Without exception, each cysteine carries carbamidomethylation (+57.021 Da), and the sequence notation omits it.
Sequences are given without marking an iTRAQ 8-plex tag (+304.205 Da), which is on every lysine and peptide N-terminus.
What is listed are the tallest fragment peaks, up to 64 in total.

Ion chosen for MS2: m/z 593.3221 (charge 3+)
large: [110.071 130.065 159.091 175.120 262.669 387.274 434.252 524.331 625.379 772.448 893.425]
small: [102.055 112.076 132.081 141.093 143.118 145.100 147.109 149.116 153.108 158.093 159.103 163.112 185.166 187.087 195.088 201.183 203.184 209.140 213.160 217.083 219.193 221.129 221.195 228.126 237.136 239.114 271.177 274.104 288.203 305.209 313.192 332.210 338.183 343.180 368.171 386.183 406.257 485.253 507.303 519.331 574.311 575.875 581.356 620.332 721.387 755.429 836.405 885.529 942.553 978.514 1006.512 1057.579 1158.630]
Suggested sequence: EWTDGLFTHVLR
Est. probability: 99%
Elemental formula: C75[13C]7H124N21[15N]O22
Calculated monoisotopic mass: 1776.9466 Da
Intensity explained: 74%
Assigned peaks: y1+ = 175.12, y2+ = 288.20, y3+ = 387.27, y4+ = 524.33, y4++ = 262.67, y5+ = 625.38, y5++ = 313.19, y6+ = 772.45, y7+ = 885.53, y8+ = 942.55, y9+ = 1057.58, y10+ = 1158.63, b1+ = 434.25, b2+ = 620.33, b3+ = 721.39, b4+ = 836.41, b5+ = 893.43, b6+ = 1006.51, y1-NH3+ = 158.09, y2-NH3+ = 271.18, y4-NH3+ = 507.30, y6-NH3+ = 755.43, a1+ = 406.26, a6+ = 978.51, internal VL-CO = 185.17, internal HV-CO = 209.14, internal VL = 213.16, internal TD = 217.08, internal HV = 237.14, internal TH = 239.11, internal TDG = 274.10, internal THV = 338.18, internal FTH-H2O = 368.17, internal FTH = 386.18, internal FTHV = 485.25, E immonium = 102.06, H immonium = 110.07, W immonium = 159.09

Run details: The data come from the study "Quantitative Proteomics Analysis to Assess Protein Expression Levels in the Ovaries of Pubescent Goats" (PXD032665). The origin of the sample is Capra hircus. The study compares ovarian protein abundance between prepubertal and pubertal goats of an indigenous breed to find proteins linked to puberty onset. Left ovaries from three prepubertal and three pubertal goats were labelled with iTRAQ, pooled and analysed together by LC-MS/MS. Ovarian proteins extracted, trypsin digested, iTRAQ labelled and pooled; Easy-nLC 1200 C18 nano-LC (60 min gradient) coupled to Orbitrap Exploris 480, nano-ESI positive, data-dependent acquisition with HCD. Sample conditions: strain: Anhui white goat; material: ovary; itraq mix: prepubertal and pubertal ovaries. Protease for the digest: trypsin.